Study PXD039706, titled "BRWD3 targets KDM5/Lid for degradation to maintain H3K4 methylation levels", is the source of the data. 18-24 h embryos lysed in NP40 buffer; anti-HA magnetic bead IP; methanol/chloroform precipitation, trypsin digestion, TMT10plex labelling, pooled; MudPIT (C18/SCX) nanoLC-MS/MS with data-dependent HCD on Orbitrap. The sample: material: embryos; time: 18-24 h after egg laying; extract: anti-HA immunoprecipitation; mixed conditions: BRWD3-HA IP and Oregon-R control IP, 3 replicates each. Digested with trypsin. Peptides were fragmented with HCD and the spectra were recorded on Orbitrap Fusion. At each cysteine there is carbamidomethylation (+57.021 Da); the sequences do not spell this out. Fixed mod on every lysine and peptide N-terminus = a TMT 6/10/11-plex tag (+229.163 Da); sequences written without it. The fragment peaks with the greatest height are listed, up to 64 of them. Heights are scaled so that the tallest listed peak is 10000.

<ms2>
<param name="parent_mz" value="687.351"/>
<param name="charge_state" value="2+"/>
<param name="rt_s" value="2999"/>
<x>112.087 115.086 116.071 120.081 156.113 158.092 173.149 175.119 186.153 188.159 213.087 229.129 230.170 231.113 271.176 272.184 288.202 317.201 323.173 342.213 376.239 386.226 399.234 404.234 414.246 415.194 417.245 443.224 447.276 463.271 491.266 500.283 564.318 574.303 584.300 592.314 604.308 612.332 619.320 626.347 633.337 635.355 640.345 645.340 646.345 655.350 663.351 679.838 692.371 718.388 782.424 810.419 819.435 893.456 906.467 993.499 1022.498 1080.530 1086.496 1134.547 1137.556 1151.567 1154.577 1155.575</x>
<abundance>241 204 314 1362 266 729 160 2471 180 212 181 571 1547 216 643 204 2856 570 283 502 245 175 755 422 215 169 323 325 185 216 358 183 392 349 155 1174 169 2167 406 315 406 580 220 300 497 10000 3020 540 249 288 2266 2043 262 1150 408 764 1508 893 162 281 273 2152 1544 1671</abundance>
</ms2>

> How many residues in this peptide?
Its length is 10 residues.

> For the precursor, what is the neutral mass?
1372.687 Da = 2 × (m/z − 1.00728).

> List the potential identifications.
1) SSSATYMELR	90%
2) SSSTAYMELR	10%
These differ by one swap of neighbours.

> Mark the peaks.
{"R-NH3 immonium": 112.087, "y1-NH3": 158.092, "y1": 175.119, "tag ion": 230.170, "y2-NH3": 271.176, "y2": 288.202, "b1": 317.201, "a2": 376.239, "b2-H2O": 386.226, "y3-H2O": 399.234, "b2": 404.234, "y3": 417.245, "a3": 463.271, "b3": 491.266, "a5": 635.355, "b5-H2O": 645.340, "b5": 663.351, "b8": 1086.496}

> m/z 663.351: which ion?
Assignment for m/z 663.351: b5, i.e. the first 5 residues (SSSAT), charge 1+.